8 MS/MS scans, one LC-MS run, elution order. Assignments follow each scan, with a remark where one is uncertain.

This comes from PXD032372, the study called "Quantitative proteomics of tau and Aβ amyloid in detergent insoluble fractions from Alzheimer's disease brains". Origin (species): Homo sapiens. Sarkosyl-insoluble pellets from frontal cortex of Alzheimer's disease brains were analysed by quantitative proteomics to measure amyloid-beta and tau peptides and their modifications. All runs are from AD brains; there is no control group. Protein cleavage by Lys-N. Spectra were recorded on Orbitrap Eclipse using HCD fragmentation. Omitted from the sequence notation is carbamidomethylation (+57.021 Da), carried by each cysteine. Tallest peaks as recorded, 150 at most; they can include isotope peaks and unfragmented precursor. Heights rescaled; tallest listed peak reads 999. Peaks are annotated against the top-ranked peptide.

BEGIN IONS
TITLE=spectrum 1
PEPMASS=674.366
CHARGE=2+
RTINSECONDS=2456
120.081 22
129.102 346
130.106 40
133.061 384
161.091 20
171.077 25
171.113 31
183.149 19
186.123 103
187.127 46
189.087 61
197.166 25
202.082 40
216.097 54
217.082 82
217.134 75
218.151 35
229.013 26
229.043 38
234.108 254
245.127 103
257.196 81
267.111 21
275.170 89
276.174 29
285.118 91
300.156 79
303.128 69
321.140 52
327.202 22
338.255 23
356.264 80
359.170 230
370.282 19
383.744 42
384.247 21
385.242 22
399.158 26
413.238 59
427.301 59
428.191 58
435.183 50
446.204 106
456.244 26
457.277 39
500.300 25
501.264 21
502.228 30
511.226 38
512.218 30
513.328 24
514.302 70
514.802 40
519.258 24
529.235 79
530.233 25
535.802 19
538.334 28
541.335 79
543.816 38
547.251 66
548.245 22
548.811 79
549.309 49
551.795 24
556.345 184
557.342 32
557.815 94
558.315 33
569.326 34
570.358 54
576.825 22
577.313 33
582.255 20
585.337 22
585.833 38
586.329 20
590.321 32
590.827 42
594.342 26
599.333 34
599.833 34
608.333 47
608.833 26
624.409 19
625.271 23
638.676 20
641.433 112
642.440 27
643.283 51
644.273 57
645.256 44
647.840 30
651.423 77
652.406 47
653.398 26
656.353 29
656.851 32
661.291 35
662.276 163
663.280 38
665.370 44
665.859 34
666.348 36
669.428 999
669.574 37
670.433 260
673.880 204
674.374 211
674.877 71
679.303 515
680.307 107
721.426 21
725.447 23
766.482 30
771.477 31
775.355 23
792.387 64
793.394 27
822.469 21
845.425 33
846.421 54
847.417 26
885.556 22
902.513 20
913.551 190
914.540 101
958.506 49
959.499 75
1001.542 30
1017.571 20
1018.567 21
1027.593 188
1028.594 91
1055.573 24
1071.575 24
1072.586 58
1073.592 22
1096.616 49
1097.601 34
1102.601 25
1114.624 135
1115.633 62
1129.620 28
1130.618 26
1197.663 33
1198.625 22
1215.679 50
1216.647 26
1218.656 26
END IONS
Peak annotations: [(669.428, "b6"), (679.303, "y6"), (133.061, "y1"), (670.433, "b6 isotope"), (234.108, "y2"), (359.170, "int(PFN)"), (913.551, "b8"), (1027.593, "b9"), (556.345, "b5"), (662.276, "y6-NH3"), (1114.624, "b10"), (641.433, "a6"), (680.307, "y6 isotope"), (446.204, "int(PFNS)"), (245.127, "int(PF)"), (557.815, "b10++"), (1028.594, "b9 isotope"), (217.082, "y2-NH3"), (257.196, "b2"), (356.264, "b3"), (548.811, "b10-H2O++"), (300.156, "int(VAE)"), (651.423, "b6-H2O"), (217.134, "int(PF-CO)"), (514.302, "b9++"), (303.128, "y3-H2O"), (547.251, "int(PFNST)"), (792.387, "y7"), (1115.633, "b10 isotope"), (189.087, "int(ST)"), (427.301, "b4"), (413.238, "int(VAEI)"), (216.097, "y2-H2O"), (321.140, "y3"), (1215.679, "b11"), (435.183, "y4"), (549.309, "b10-H2O++ isotope"), (1096.616, "b10-H2O"), (652.406, "b6-NH3"), (608.333, "b11++"), (383.744, "b7++"), (202.082, "int(NS)"), (514.802, "b9++ isotope"), (457.277, "b8++"), (663.280, "y6-NH3 isotope"), (661.291, "y6-H2O"), (599.833, "b11-H2O++ isotope"), (1097.601, "b10-NH3"), (665.859, "p-NH3++"), (599.333, "b11-H2O++"), (558.315, "b10++ isotope"), (1197.663, "b11-H2O"), (171.113, "int(VA)"), (766.482, "b7"), (538.334, "b5-H2O"), (642.440, "a6 isotope"), (793.394, "y7 isotope"), (608.833, "b11++ isotope"), (171.077, "int(ST-H2O)"), (775.355, "y7-NH3"), (338.255, "b3-H2O"), (885.556, "a8"), (120.081, "imm F"), (384.247, "b7++ isotope"), (582.255, "y5"), (161.091, "int(ST-CO)")]
Best candidate: KKVAEIPFNSTN
Chance of being right: 0.99
Other possibilities: none
Calculated mass: 1346.7194 Da | Protein match: Sodium/potassium-transporting ATPase subunit alpha-3 (ATP1A3, P13637) | Stretches of unproven order: none

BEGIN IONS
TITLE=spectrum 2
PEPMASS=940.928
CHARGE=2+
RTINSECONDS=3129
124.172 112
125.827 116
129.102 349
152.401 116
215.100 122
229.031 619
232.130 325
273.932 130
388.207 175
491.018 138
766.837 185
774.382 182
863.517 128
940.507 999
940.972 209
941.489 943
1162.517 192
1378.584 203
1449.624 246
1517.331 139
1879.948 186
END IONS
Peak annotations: [(232.130, "y2"), (1449.624, "b14"), (1378.584, "b13"), (1162.517, "b11"), (766.837, "b15-H2O++"), (774.382, "b7"), (388.207, "b3"), (215.100, "y2-NH3")]
Best candidate: KCVVTGEDGSESEATVNV
Chance of being right: 0.90
Other possibilities: none
Calculated mass: 1879.8469 Da | Protein match: Neural cell adhesion molecule 1 (NCAM1, P13591) | Stretches of unproven order: K1-V3, V4-E7, D8-E11, S12-E13, T15-V16, N17-V18

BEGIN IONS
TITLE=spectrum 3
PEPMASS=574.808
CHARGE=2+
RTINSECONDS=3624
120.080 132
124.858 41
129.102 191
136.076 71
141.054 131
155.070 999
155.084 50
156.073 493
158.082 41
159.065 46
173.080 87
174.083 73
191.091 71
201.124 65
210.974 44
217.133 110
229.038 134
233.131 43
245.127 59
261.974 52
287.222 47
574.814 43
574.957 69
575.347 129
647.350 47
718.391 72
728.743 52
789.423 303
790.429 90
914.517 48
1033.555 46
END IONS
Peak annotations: [(789.423, "b8"), (120.080, "imm F"), (790.429, "b8 isotope"), (718.391, "b7"), (136.076, "imm Y"), (245.127, "y2-H2O"), (647.350, "b6"), (1033.555, "b10")]
Best candidate: KAYQGVAAPFP
Chance of being right: 0.90
Other possibilities: none
Calculated mass: 1147.6026 Da | Protein match: Neurosecretory protein VGF (VGF, O15240) | Stretches of unproven order: K1-V6, P9-F10

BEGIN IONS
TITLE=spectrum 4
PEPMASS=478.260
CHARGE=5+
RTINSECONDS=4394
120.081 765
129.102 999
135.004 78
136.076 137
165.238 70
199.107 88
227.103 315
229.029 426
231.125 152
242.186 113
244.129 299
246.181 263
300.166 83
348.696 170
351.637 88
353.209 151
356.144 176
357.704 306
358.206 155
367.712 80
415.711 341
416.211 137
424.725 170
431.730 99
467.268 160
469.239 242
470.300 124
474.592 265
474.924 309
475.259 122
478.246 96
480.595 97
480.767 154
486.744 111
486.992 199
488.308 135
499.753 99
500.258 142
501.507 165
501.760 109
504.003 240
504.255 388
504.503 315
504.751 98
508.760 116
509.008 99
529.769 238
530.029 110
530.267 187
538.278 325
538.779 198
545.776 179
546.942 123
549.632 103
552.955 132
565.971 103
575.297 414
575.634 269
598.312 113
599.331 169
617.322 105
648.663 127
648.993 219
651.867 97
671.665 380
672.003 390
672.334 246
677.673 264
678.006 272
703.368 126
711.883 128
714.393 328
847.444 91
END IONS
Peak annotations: [(120.081, "imm F"), (415.711, "b7-NH3++"), (538.278, "b9++"), (227.103, "b2-NH3"), (357.704, "y6++"), (244.129, "b2"), (246.181, "y2"), (529.769, "b9-NH3++"), (538.779, "b9++ isotope"), (530.267, "b9-NH3++ isotope"), (356.144, "int(PEE)"), (348.696, "y6-H2O++"), (599.331, "y5-H2O"), (358.206, "y6++ isotope"), (480.767, "b8++"), (500.258, "int(KHFS)"), (416.211, "b7-NH3++ isotope"), (488.308, "y4"), (711.883, "b12-NH3++"), (470.300, "y4-H2O"), (480.595, "b12+++"), (651.867, "b11++"), (847.444, "b7")]
Best candidate: KDRFSVNLDVKHFSPEELKV
Chance of being right: 0.90
Other possibilities: none
Calculated mass: 2386.2645 Da | Protein match: Alpha-crystallin B chain (CRYAB, P02511) | Stretches of unproven order: K1-D2, R3-N7, V10-K11, F13-S14, P15-E16, E17-L18, K19-V20

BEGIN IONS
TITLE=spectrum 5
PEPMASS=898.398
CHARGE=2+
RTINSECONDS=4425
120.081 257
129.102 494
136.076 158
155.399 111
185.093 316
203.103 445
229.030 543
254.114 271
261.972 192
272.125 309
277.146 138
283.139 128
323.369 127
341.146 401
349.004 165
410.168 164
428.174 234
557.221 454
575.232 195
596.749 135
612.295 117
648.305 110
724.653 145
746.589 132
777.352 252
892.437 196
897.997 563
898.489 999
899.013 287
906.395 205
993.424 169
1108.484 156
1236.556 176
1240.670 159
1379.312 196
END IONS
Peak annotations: [(557.221, "b6-H2O"), (203.103, "y2"), (341.146, "b4-H2O"), (185.093, "b2"), (272.125, "b3"), (254.114, "b3-H2O"), (428.174, "b5-H2O"), (575.232, "b6"), (1108.484, "y10")]
Best candidate: [Acetyl]-AASSSEISEM[Oxidation]KGVEESP
Chance of being right: 0.90
Other possibilities: none
Calculated mass: 1794.7829 Da | Protein match: Proline-rich transmembrane protein 2 (PRRT2, Q7Z6L0) | Stretches of unproven order: A1-A2, S4-E6, S8-E15, S16-P17

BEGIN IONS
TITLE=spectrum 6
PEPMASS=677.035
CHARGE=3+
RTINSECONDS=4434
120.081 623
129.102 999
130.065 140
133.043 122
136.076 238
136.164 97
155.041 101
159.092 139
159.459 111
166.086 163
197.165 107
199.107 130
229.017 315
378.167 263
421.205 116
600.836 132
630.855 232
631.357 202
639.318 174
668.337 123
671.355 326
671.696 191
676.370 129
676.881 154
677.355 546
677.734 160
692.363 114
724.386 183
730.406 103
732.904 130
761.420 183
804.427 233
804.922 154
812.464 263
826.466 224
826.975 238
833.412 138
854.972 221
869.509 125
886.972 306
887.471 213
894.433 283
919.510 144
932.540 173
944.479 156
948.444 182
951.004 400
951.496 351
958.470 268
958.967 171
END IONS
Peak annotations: [(120.081, "b2-H2O++"), (951.004, "y16++"), (671.355, "p-NH3+++"), (886.972, "y15++"), (378.167, "y3"), (826.975, "b14++ isotope"), (826.466, "b14++"), (854.972, "y15-CH4SO++"), (887.471, "y15++ isotope"), (761.420, "b13-NH3++"), (948.444, "y8"), (166.086, "y1"), (833.412, "y7"), (869.509, "b7")]
Best candidate: KQVRPM[Oxidation]LLVDDRALPDF
Chance of being right: 0.90
Other possibilities: none
Calculated mass: 2028.0826 Da | Protein match: Haloacid dehalogenase-like hydrolase domain-containing protein 2 (HDHD2, Q9H0R4) | Stretches of unproven order: V3-L7, L8-V9, D11-L14, P15-D16

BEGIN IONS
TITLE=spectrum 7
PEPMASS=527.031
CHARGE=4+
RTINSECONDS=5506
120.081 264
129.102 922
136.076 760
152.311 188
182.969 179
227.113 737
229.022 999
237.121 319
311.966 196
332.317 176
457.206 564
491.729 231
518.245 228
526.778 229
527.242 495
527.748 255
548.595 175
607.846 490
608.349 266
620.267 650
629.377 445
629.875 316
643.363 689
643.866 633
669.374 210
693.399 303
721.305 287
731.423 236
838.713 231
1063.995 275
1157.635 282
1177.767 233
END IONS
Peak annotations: [(136.076, "imm Y"), (227.113, "y2"), (643.363, "b11++"), (620.267, "y5"), (643.866, "b11++ isotope"), (457.206, "y4"), (607.846, "b10++"), (721.305, "y6"), (608.349, "b10++ isotope"), (120.081, "imm F")]
Best candidate: KVFLENVIRDAVTYTEHA
Chance of being right: 0.90
Other possibilities: none
Calculated mass: 2104.0953 Da | Protein match: Histone H4 (H4C1, P62805) | Stretches of unproven order: K1-D10, T15-E16, H17-A18

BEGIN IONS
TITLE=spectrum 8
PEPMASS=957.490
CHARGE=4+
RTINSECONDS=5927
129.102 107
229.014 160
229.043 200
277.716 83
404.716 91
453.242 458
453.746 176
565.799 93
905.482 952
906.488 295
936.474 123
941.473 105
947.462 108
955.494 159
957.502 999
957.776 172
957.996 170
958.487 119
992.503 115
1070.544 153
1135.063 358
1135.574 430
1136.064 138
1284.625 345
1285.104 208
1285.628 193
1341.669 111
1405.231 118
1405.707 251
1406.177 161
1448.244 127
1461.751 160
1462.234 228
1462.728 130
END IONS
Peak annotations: [(905.482, "y8"), (453.242, "y8++"), (1135.574, "b19++ isotope"), (1135.063, "b19++"), (1284.625, "b22++"), (906.488, "y8 isotope"), (453.746, "y8++ isotope"), (1461.751, "y13"), (1070.544, "b18++"), (992.503, "b16++"), (404.716, "y7++")]
Best candidate: KFSSDRTITEYAREIWGVEPSDLQIPPPNIPRD
Chance of being right: 0.60
Other possibilities: something else, probability 0.40